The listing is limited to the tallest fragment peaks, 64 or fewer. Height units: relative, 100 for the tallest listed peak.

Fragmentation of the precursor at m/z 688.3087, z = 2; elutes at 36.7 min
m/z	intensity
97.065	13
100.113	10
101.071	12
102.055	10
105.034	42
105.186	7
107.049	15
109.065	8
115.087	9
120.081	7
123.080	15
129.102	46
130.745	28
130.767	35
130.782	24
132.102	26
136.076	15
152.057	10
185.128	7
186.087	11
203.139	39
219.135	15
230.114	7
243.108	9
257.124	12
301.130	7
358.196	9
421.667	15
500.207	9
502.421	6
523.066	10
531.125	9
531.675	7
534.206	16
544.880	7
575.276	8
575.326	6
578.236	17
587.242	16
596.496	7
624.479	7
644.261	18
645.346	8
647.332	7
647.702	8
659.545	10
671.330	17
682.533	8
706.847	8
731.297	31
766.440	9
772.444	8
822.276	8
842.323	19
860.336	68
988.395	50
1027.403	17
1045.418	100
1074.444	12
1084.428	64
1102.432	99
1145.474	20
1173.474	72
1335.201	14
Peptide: (+42.01)-ADRDSGSEQGGAAL
Posterior probability: 0.99
Modified residues: acetylation on the N-terminus
Molecular formula: C53H86N18O25
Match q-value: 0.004
From protein: Transcriptional activator protein Pur-alpha (PURA, Q00577)
Organism: Homo sapiens
Precursor neutral mass: 1374.603 Da
Order not fixed by the main ion series: A1-D4
Assigned peaks:
97.065	13	unassigned
100.113	10	unassigned
101.071	12	imm. Q
102.055	10	imm. E
105.034	42	unassigned
105.186	7	unassigned
107.049	15	unassigned
109.065	8	unassigned
115.087	9	unassigned
120.081	7	unassigned
123.080	15	unassigned
129.102	46	unassigned
130.745	28	unassigned
130.767	35	unassigned
130.782	24	unassigned
132.102	26	y1
136.076	15	unassigned
152.057	10	unassigned
185.128	7	y2-H2O
186.087	11	int QG
203.139	39	y2
219.135	15	unassigned
230.114	7	unassigned
243.108	9	int QGG
257.124	12	int GGAA
301.130	7	unassigned
358.196	9	unassigned
421.667	15	b8-H2O++
500.207	9	b4
502.421	6	unassigned
523.066	10	unassigned
531.125	9	unassigned
531.675	7	unassigned
534.206	16	unassigned
544.880	7	unassigned
575.276	8	unassigned
575.326	6	unassigned
578.236	17	b12-H2O++
587.242	16	b5
596.496	7	unassigned
624.479	7	unassigned
644.261	18	b6
645.346	8	unassigned
647.332	7	unassigned
647.702	8	unassigned
659.545	10	unassigned
671.330	17	unassigned
682.533	8	unassigned
706.847	8	unassigned
731.297	31	b7
766.440	9	unassigned
772.444	8	unassigned
822.276	8	unassigned
842.323	19	b8-H2O
860.336	68	b8
988.395	50	b9
1027.403	17	b10-H2O
1045.418	100	b10
1074.444	12	a11
1084.428	64	b11-H2O
1102.432	99	b11
1145.474	20	a12
1173.474	72	b12
1335.201	14	unassigned

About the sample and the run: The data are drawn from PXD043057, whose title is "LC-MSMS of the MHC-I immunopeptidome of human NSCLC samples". Organism: Homo sapiens. Experimental condition: material: lung tumor tissue; clinical group: non-small cell lung carcinoma; extract: MHC class I immunoprecipitation (W6/32), eluted peptides. Enzyme: none (no digestion step). Analysis was carried out on orbitrap.